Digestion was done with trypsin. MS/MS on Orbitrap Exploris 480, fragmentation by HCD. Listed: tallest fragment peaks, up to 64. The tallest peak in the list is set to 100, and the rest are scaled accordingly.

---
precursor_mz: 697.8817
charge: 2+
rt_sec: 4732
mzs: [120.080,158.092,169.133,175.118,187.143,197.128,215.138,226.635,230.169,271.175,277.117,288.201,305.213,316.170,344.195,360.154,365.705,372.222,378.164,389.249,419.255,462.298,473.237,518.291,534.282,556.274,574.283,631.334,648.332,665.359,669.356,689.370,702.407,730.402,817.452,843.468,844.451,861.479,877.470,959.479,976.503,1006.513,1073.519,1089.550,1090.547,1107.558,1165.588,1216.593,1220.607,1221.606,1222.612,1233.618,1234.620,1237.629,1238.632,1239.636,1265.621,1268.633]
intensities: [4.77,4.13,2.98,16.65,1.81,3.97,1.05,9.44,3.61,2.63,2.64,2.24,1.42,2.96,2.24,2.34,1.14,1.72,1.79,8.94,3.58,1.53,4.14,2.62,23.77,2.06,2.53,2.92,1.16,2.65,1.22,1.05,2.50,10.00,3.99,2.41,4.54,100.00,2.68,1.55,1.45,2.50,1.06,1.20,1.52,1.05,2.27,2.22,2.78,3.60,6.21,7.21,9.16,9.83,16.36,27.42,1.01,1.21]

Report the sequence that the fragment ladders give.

Neutral precursor mass: 1393.749 Da, from m/z 697.8817 at charge 2+.

Starting from water plus a proton (19.018), the y series reads from the C-terminus:
y1 175.118: +156.100 = R
y2 288.201: +113.083 = L/I
y3 389.249: +101.048 = T
y4 518.291: +129.042 = E
y5 665.359: +147.068 = F
y7 861.479: +196.120 = a gap that may be P + V (this step gives no order)
y8 976.503: +115.024 = D
From the final y ion to the whole peptide (MH+): 418.25 = N with the terminal +304.21

b-ion series, N-terminus onward, starting at 1.007 (a proton):
b1 419.255: +418.248 = N with the terminal +304.21
b2 534.282: +115.027 = D
b3 631.334: +97.052 = P
b4 730.402: +99.068 = V
b5 877.470: +147.068 = F
b6 1006.513: +129.043 = E
b7 1107.558: +101.045 = T
From the last b ion up to MH+ less water: 269.19 = a gap that may be L/I + R (this step gives no order)

Calculated mass 1393.753 Da; matched peptide [TMTpro]-NDPVFETLR. Telling L from I takes more than these masses.

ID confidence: 99%
Peak labels:
120.08: imm. F
158.09: y1-NH3
169.13: int(PV-CO)
175.12: y1
187.14: int(TL-CO)
197.13: int(PV)
215.14: int(TL)
271.18: y2-NH3
277.12: int(FE)
288.20: y2
305.21: whole tag
344.20: int(PVF)
360.15: int(FET-H2O)
372.22: y3-NH3
378.16: int(FET)
389.25: y3
419.26: b1
473.24: int(PVFE)
518.29: y4
534.28: b2
574.28: int(PVFET)
631.33: b3
648.33: y5-NH3
665.36: y5
689.37: precursor-NH3^2+
702.41: a4
730.40: b4
843.47: y7-H2O
844.45: y7-NH3
861.48: y7
877.47: b5
959.48: y8-NH3
976.50: y8
1006.51: b6
1089.55: b7-H2O
1090.55: b7-H2O iso1
1107.56: b7